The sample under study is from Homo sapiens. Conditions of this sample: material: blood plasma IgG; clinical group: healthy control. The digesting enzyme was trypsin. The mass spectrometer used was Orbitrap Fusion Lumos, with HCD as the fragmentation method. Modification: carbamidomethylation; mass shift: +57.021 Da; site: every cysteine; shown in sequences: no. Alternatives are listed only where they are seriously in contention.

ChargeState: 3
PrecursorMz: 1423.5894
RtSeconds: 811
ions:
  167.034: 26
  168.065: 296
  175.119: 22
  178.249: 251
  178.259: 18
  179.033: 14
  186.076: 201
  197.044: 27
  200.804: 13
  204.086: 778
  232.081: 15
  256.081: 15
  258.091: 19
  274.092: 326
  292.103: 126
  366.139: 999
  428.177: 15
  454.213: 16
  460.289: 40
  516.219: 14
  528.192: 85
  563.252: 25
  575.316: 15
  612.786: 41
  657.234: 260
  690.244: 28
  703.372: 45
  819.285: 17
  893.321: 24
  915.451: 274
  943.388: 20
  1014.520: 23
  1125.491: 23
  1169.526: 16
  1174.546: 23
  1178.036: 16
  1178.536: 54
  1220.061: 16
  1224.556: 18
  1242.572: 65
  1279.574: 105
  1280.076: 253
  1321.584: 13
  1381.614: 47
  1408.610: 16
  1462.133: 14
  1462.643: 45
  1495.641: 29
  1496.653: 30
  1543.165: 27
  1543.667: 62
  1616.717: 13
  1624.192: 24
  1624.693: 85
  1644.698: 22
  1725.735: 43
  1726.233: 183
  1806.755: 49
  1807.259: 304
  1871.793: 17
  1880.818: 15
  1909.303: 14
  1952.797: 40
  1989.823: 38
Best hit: GLTFQQN(HexNAc4Hex5NeuAc1)ASSM(ox)CVPDQDTAIR, probable
Chemical formula: C169H274N34O89S2
Precursor error: +1.5 ppm
Explained intensity: 73%
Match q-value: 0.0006
Order taken from the database: G1-A8, P14-D15, T18-I20
Peaks accounted for: ox HexNAc-2H2O = 168.065, y1 = 175.119, ox HexNAc-H2O = 186.076, ox HexNAc = 204.086, ox NeuAc-H2O = 274.092, ox NeuAc = 292.103, ox HexHexNAc = 366.139, y4 = 460.289, ox Hex2HexNAc = 528.192, y5 = 575.316, ox HexHexNAcNeuAc = 657.234, y6 = 703.372, y8 = 915.451, y9 = 1014.520, y10 = 1174.546, Y0 2+ = 1178.036, Y1 2+ = 1279.574, Y1 2+ isotope = 1280.076, y11 = 1321.584, y12 = 1408.610, Y3 2+ = 1462.133, Y3 2+ isotope = 1462.643, y13 = 1495.641, y13 isotope = 1496.653, Y4 2+ = 1543.165, Y4 2+ isotope = 1543.667, Y5 2+ = 1624.192, Y5 2+ isotope = 1624.693